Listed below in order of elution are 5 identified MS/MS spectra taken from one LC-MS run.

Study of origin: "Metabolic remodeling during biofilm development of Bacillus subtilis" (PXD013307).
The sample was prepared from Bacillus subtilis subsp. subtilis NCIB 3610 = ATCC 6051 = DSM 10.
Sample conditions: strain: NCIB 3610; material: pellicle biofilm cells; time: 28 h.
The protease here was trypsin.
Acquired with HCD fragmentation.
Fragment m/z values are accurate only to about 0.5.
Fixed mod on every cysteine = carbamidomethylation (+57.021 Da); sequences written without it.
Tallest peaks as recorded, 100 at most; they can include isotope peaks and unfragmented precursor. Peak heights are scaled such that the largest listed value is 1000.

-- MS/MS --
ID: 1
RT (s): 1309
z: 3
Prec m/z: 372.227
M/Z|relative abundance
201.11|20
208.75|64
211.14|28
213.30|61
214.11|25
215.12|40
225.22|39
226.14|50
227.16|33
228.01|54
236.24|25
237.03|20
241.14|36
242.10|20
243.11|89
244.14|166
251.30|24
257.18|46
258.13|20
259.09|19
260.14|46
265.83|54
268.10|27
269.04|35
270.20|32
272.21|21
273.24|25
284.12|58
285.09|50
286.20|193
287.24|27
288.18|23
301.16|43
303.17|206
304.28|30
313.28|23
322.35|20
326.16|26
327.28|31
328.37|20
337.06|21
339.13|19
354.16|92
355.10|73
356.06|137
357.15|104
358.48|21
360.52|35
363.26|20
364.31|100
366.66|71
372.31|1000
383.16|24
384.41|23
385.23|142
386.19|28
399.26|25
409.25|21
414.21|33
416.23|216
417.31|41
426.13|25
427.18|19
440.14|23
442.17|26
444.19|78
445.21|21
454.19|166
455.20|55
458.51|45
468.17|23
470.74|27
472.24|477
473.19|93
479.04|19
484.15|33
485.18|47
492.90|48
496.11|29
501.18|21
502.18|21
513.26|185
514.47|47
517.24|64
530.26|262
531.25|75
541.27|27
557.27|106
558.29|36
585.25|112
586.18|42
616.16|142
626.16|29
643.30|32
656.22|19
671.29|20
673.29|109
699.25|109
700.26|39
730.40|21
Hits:
1. REVSLNIKR, firm, 99%
Modifications: none
Bonds covered: 6 of 8
Protein match: Small ribosomal subunit protein uS13 (rpsM, P20282)
Position in protein: 71-79
Neutral mass: 1113.659 Da
Stretches of unproven order: R1-E2, K8-R9
Peak assignments: b4 472.24, y4 530.26, y3 416.23, y2 303.17, b2 286.20, b4-H2O 454.19, y6+++ 244.14, b3 385.23, b5 585.25, b6 699.25, b4 M+1 473.19, y4 M+1 531.25, y3++ 208.75, y4++ 265.83, b5 M+1 586.18, y3 M+1 417.31, b6 M+1 700.26, y5 643.30, b3 M+1 386.19, b2-H2O 268.10, y6 730.40

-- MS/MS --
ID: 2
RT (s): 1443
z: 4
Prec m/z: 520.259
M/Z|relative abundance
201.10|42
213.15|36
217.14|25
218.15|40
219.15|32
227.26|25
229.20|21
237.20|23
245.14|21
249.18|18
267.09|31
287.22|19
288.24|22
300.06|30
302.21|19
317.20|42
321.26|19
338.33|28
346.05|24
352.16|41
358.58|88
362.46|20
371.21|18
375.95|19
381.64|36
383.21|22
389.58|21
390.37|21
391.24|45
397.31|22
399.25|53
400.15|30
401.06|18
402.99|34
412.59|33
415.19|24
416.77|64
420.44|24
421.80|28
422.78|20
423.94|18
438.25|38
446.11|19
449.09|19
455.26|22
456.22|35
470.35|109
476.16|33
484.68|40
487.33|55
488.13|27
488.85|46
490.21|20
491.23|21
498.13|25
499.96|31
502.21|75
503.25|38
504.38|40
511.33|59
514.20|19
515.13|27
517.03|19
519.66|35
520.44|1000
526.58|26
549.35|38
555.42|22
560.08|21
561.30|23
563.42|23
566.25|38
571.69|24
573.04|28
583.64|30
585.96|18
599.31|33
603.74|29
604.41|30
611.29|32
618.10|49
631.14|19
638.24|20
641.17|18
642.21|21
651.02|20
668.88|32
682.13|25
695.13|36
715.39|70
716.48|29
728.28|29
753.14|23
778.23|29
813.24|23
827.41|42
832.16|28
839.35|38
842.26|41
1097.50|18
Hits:
1. M[+15.9949]VERHEIEGHEPMAVVAK, firm, 99%
Modifications: oxidation on M1
Bonds covered: 8 of 17
Protein match: Bacilliredoxin BrxB (brxB, P54534)
Position in protein: 116-133
Neutral mass: 2077.007 Da
Stretches of unproven order: M1-I7, E8-G9, P12-M13, A17-K18
Peak assignments: y7 715.39, y5 487.33, b10++ 618.10, y3 317.20, y2 218.15, b9++ 549.35, b7++ 456.22, y7 M+1 716.48, b14++ 832.16, y9++ 491.23, b4-H2O 514.20, b9 1097.50

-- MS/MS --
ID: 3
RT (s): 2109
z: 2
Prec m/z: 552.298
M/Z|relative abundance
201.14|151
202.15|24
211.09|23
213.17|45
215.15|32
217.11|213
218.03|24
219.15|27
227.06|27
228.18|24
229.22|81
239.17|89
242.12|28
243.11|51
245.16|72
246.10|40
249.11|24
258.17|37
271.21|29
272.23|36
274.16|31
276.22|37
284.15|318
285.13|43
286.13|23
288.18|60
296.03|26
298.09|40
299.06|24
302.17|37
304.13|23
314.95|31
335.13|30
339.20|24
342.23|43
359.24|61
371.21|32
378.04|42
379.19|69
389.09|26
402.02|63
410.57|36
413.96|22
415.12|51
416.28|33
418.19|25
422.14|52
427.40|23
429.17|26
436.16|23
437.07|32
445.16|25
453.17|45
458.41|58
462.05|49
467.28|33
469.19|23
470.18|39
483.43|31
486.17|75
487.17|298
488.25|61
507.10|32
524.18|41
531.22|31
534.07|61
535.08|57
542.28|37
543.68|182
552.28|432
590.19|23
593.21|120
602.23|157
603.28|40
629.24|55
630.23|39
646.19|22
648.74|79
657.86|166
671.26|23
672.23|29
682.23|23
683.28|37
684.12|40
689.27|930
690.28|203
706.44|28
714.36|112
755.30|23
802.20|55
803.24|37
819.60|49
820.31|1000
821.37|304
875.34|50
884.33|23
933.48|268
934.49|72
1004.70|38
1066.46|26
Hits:
1. GLIMSDQAIR, firm, 99%
Modifications: none
Bonds covered: 7 of 9
Protein match: N-acetyl-alpha-D-glucosaminyl L-malate deacetylase 1 (bshB1, P42981)
Position in protein: 78-87
Neutral mass: 1102.581 Da
Stretches of unproven order: G1-L2, I9-R10
Peak assignments: y7 820.31, y6 689.27, b3 284.15, y7 M+1 821.37, y4 487.17, y8 933.48, y6 M+1 690.28, y5 602.23, y8 M+1 934.49, y3 359.24, y4 M+1 488.25, y2 288.18, b4 415.12, y5 M+1 603.28, y4-NH3 470.18, y6-NH3 672.23, y6-H2O 671.26, y4-H2O 469.19

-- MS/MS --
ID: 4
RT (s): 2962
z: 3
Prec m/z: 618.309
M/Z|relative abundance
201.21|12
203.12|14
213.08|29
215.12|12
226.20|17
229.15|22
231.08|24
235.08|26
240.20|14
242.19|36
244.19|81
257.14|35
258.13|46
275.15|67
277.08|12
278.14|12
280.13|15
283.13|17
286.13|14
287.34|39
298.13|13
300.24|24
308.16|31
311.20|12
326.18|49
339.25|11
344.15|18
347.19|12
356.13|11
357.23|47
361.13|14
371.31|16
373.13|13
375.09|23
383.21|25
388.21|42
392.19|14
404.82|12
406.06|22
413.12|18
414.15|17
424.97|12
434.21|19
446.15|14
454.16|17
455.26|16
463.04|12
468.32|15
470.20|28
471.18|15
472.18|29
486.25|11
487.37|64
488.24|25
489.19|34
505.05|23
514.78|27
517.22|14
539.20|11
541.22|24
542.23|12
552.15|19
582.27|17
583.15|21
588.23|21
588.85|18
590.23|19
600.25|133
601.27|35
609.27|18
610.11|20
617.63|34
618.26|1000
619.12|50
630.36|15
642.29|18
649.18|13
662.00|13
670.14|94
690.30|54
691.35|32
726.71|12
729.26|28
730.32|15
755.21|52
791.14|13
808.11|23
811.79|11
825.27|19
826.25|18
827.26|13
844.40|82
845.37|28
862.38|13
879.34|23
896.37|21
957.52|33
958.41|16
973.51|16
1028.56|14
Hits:
1. DGNFYNNALDSTAILPK, firm, 99%
Modifications: none
Bonds covered: 6 of 16
Protein match: Oligopeptide-binding protein AppA (appA, P42061)
Position in protein: 168-184
Neutral mass: 1851.905 Da
Stretches of unproven order: D1-F4, Y5-N7, D10-I14, P16-K17
Peak assignments: y8 844.40, y2 244.19, y3 357.23, y9 957.52, y8 M+1 845.37, y10++ 514.78, b8 896.37, b4 434.21, b7 825.27, y9 M+1 958.41, y10 1028.56, y3-H2O 339.25

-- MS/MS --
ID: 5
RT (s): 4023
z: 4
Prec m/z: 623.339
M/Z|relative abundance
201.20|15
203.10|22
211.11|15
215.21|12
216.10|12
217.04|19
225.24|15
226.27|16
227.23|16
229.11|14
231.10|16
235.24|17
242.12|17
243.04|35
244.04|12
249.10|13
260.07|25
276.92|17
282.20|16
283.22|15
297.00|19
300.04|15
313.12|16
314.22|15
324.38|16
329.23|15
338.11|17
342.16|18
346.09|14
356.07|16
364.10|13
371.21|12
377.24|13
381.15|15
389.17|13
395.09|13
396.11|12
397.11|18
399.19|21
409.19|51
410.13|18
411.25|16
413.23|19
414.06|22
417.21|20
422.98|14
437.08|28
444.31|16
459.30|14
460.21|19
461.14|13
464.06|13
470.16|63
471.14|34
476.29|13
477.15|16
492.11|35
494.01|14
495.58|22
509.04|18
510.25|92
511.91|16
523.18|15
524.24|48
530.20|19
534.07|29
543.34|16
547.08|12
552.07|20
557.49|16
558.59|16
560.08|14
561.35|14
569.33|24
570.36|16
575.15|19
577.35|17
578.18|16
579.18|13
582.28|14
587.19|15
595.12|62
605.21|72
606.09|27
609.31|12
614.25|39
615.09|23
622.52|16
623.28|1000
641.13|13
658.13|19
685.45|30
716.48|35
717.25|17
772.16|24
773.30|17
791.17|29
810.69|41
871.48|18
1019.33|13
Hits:
1. MVSVIQNVPTNFDTDLFVPIIK, firm, 99%
Modifications: none
Bonds covered: 10 of 21
Protein match: Alanine--tRNA ligase (alaS, O34526)
Position in protein: 234-255
Neutral mass: 2489.327 Da
Stretches of unproven order: M1-V2, S3-V4, P9-L16, P19-I20, I21-K22
Peak assignments: y4 470.16, y14++ 810.69, y6 716.48, y2 260.07, b7 772.16, y5 569.33, a2 203.10, b4 417.21, b5 530.20, b6 658.13, b8 871.48, b2 231.10, b3-H2O 300.04